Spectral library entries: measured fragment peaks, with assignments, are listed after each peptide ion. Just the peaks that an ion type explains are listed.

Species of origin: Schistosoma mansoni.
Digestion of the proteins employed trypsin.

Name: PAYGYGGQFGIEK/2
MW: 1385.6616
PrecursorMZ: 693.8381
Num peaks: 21
101.071 5 imm Q
102.055 7 imm E
120.081 20 imm F
129.103 40 y1-H2O+
130.086 16 y1-NH3+
136.076 79 imm Y
141.102 100 a2+
147.113 16 y1+
169.097 100 b2+
258.145 24 y2-H2O+
276.155 12 y2+
292.129 4 int. AYG
389.183 12 b4+
446.261 23 y4+
593.331 25 y5+
778.409 8 y7+
835.432 51 y8+
998.493 19 y9+
1055.515 75 y10+
1218.575 68 y11+
1289.622 19 y12+
Confidence in the match: confident

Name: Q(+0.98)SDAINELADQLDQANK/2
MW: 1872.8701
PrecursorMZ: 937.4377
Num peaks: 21
129.102 100 y1-H2O+
130.086 32 y1-NH3+
147.113 50 y1+
199.071 22 b2-H2O+
217.082 23 b2+
261.157 37 y2+
314.097 38 b3-H2O+
332.109 17 b3+
332.195 31 y3+
357.177 36 int. INE
385.134 33 b4-H2O+
403.147 25 b4+
428.212 21 int. AINE
460.251 17 y4+
575.277 27 y5+
741.310 19 b7-H2O+
816.422 15 y7+
1002.493 61 y9+
1115.561 30 y10+
1244.612 15 y11+
1358.645 25 y12+
Confidence in the match: confident

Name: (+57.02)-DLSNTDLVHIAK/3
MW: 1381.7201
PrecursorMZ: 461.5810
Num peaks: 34
110.072 26 imm H
129.102 20 y1-H2O+
130.086 12 y1-NH3+
145.061 19 a1+
147.113 19 y1+
157.134 2 int. IA-CO
173.056 4 b1+
174.087 4 int. SN-CO
185.129 4 int. IA
188.103 3 int. NT-CO
199.072 2 int. TD-H2O
201.124 7 y2-NH3+
202.082 25 int. SN
216.099 3 int. NT
217.082 3 int. TD
218.150 16 y2+
223.156 11 int. HI-CO
237.135 8 int. VH
251.150 18 int. HI
258.145 100 a2+
285.120 4 int. SNT-H2O
286.140 9 b2+
303.130 2 int. SNT
322.188 4 int. HIA
331.234 12 y3+
350.219 19 int. LVH
421.256 3 int. VHIA
463.304 3 int. LVHI
465.246 10 int. DLVH
468.294 32 y4+
567.362 28 y5+
680.445 21 y6+
795.474 27 y7+
896.522 24 y8+
Confidence in the match: probable